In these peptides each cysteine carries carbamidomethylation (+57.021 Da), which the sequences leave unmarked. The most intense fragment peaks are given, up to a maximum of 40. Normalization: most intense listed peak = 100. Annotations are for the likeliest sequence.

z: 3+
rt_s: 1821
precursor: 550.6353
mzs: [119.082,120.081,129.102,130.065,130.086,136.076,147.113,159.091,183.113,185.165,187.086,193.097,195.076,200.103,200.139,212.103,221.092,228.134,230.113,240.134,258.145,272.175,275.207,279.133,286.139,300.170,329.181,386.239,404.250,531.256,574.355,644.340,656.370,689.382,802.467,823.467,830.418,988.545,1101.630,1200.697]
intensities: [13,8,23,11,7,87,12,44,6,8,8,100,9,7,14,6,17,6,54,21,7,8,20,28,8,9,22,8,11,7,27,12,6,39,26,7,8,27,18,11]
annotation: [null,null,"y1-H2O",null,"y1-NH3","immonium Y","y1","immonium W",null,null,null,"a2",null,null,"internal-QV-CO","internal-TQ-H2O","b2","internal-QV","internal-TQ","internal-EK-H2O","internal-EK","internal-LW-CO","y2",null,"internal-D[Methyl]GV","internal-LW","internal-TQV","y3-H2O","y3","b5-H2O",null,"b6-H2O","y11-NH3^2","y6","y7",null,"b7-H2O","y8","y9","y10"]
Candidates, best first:
1. GYTQVLWLD[Methyl]GVEKK: outside chance
2. GYTQVLWLDGVE[Methyl]KK: outside chance
The doubt is over which residue is modified.

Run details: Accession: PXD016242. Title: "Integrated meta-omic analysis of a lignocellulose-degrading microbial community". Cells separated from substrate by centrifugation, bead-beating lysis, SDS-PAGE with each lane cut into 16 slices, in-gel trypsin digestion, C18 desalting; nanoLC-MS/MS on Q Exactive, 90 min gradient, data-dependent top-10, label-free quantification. Recorded for this sample: organism: SEM1b microbial consortium (Ruminiclostridium thermocellum, Coprothermobacter proteolyticus, Methanothermobacter thermautotrophicus and others); material: cells from culture; medium: spruce cellulose medium; time: 13 h. Digest: trypsin. How were the spectra acquired? On Q Exactive, using HCD.